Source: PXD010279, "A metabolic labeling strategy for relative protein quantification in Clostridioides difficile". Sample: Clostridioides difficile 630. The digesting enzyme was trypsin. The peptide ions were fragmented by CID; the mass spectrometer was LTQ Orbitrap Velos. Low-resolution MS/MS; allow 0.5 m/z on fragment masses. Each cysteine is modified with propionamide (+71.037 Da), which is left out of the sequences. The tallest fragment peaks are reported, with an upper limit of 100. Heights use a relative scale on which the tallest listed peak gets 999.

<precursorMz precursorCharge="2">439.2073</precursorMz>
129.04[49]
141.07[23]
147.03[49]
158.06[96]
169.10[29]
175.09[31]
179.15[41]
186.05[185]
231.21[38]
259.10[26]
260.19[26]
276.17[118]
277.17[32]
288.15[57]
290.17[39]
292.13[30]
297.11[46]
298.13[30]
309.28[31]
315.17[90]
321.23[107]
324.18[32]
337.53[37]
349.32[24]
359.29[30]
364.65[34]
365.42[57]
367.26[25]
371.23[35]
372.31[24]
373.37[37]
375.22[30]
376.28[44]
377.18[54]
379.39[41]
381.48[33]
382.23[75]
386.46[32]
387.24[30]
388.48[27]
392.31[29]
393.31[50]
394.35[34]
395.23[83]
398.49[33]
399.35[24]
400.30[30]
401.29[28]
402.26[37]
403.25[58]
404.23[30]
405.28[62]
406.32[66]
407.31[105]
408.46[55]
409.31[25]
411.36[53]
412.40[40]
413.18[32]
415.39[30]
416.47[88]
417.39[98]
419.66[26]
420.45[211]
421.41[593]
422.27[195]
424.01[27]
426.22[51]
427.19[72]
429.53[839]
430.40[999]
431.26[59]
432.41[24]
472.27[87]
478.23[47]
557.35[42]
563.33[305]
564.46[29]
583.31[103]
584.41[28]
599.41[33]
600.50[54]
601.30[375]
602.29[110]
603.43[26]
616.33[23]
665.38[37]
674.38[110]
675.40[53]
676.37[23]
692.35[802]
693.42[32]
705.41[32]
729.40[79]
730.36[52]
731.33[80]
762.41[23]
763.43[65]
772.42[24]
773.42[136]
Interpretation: NAEEICK
Assignment confidence: 98%
Modified residues: only the fixed ones; Calculated monoisotopic mass: 876.4011 Da; Precursor mass error: -1.2 ppm; Matched intensity: 35%; Bonds covered: 5 of 6; From protein: D-proline reductase proprotein prdA (prdA, Q17ZY9); Position in protein: 202-208
Peak assignments:
321.23,y2
563.33,y4
692.35,y5
763.43,y6
186.05,b2
315.17,b3
557.35,b5
731.33,b6
674.38,y5-H2O
169.10,b2-NH3
297.11,b3-H2O
426.22,b4-H2O
427.19,b4-NH3
158.06,a2
430.40,prec-H2O²⁺
564.46,y4+i
693.42,y5+i